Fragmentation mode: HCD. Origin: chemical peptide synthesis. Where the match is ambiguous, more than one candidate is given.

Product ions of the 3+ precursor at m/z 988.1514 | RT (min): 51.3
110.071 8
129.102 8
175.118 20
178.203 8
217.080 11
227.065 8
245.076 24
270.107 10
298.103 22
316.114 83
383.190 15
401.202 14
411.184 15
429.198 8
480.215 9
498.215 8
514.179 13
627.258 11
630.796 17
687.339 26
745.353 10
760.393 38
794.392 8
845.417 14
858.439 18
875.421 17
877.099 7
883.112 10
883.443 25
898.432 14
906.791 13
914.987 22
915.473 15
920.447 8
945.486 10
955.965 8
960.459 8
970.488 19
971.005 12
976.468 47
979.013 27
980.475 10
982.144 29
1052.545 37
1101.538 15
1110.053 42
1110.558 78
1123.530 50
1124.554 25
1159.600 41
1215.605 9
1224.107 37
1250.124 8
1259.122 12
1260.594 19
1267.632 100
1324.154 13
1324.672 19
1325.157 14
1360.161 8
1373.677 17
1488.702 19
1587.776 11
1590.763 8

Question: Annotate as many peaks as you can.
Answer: 110.07 [Imm-H]; 175.12 [y1+]; 217.08 [a2+]; 227.07 [b2-H2O+]; 245.08 [b2+]; 298.10 [b3-H2O+]; 316.11 [b3+]; 401.20 [a4+]; 411.18 [b4-H2O+]; 429.20 [b4+]; 498.22 [b5-H2O+]; 627.26 [b6-H2O+]; 630.80 [y10++]; 687.34 [y11++]; 760.39 [y6+]; 794.39 [y13++]; 858.44 [y14++]; 875.42 [y7+]; 883.11 [y22+++]; 883.44 [y22+++ isotope]; 906.79 [y23+++]; 914.99 [y15++]; 920.45 [b16++]; 970.49 [y16-NH3++]; 976.47 [y8+]; 979.01 [y16++]; 982.14 [prec-H2O+++]; 1052.55 [y17++]; 1101.54 [y18-NH3++]; 1110.05 [y18++]; 1110.56 [y18++ isotope]; 1123.53 [y9+]; 1159.60 [y19++]; 1215.61 [y20-NH3++]; 1224.11 [y20++]; 1259.12 [y21-NH3++]; 1260.59 [y10+]; 1267.63 [y21++]; 1324.15 [y22++]; 1373.68 [y11+]; 1488.70 [y12+]; 1587.78 [y13+]

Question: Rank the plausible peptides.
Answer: EDALSEVDFQLKVDLHFTDSEQQLR (confidence 0.99)